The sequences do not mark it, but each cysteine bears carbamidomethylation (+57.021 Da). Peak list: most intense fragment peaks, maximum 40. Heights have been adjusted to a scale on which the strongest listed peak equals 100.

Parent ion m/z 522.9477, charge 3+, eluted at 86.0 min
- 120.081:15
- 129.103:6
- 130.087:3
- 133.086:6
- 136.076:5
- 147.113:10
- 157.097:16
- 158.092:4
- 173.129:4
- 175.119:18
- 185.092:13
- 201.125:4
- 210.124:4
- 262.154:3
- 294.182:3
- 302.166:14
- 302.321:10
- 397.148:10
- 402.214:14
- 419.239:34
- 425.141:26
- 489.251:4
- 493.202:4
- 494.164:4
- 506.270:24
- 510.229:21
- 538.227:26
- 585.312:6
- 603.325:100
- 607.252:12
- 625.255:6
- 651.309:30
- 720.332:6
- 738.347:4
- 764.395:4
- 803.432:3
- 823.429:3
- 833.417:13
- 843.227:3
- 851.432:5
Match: GDDHILISIPSPFR
Conf.: 99%
Modifications: none | Elemental formula: C71H111N19O21 | Monoisotopic mass: 1565.8202 Da | Precursor error: +0.7 ppm | Share of listed intensity explained: 83% | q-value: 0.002 | Organism: Mus musculus | Measured neutral mass: 1565.821 Da | Stretches of unproven order: G1-H4, P12-F13
Labelled peaks:
175.119	y1
419.239	y3
210.124	y3++
506.270	y4
603.325	y5
302.166	y5++
803.432	y7
425.141	b4
538.227	b5
651.309	b6
764.395	b7
851.432	b8
158.092	y1-NH3
402.214	y3-NH3
489.251	y4-NH3
585.312	y5-H2O
833.417	b8-H2O
397.148	a4
510.229	a5
823.429	a8
157.097	int PS-CO
173.129	int IS-CO
185.092	int PS
201.125	int IS
120.081	Imm-F

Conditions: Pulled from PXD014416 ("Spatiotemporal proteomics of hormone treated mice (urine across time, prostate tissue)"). This one is from Mus musculus. The sample: material: prostate; treatment: untreated; time: 8 weeks. Protease for the digest: trypsin. These are HCD spectra acquired on Q Exactive.